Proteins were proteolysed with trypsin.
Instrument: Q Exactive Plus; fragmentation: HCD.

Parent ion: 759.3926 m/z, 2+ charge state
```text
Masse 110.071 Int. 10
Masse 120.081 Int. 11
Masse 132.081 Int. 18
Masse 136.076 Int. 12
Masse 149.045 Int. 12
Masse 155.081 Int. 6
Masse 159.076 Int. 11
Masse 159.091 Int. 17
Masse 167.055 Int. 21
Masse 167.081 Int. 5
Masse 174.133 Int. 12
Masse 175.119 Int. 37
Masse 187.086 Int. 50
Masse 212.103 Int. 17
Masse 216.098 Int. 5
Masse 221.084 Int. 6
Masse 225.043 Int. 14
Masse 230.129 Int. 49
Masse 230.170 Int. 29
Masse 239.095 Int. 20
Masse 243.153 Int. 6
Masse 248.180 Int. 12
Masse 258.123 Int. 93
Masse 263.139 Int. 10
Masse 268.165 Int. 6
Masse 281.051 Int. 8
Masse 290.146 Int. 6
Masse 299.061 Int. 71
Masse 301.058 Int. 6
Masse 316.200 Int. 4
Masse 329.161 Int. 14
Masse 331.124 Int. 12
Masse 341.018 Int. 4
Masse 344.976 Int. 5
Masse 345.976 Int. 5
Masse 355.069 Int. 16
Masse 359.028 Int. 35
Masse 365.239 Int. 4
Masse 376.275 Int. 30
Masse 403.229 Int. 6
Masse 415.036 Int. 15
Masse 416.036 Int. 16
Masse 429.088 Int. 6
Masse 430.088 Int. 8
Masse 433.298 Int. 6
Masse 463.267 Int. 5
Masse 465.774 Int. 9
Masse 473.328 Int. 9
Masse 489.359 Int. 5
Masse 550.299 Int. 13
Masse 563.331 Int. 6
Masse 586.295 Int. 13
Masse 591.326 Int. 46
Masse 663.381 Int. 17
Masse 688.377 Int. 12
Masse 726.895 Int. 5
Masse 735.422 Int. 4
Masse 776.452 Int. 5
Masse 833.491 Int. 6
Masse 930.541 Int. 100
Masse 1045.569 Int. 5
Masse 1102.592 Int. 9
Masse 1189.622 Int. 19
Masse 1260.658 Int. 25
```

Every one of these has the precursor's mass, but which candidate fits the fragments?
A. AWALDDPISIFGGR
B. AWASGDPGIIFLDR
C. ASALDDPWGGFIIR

B, AWASGDPGIIFLDR.

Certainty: almost certain, 99%
Interpreted peaks: 175.119 is y1, 290.146 is y2, 403.229 is y3, 550.299 is y4, 663.381 is y5, 833.491 is y7, 930.541 is y8, 465.774 is y8++, 1045.569 is y9, 1102.592 is y10, 1189.622 is y11, 1260.658 is y12, 258.123 is b2, 329.161 is b3, 230.129 is a2, 155.081 is PG internal, 159.076 is AS internal, 216.098 is ASG internal, 268.165 is PGI internal, 331.124 is ASGD internal, 120.081 is imm(F), 159.091 is imm(W)